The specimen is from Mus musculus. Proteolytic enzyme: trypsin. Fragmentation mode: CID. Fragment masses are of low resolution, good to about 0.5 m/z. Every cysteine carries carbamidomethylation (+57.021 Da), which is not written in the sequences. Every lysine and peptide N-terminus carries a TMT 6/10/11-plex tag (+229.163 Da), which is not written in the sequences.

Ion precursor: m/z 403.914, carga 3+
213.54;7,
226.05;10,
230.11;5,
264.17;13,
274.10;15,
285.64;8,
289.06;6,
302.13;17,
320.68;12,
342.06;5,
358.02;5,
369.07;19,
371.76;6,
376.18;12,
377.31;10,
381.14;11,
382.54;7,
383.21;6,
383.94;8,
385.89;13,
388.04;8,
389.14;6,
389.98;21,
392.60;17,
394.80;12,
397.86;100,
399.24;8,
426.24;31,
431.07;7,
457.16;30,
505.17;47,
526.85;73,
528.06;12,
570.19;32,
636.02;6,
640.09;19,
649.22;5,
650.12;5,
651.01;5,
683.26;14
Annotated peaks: 213.54: y3++, 264.17: y4++, 289.06: y2, 320.68: y5++, 342.06: b4++, 358.02: b1, 392.60: b5++, 397.86: precursor-H2O+++, 426.24: y3, 457.16: b2, 526.85: y4, 570.19: b3, 640.09: y5, 683.26: b4
What it could be:
1. QVLLTHNR [0.99]
Intensity explained: 56% | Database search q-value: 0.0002 | Protein match: NEDD4-like E3 ubiquitin-protein ligase WWP1 (Wwp1, Q8BZZ3) | Location: 103-110 | Observed mass: 1208.720 Da | Order not shown by the fragments: N7-R8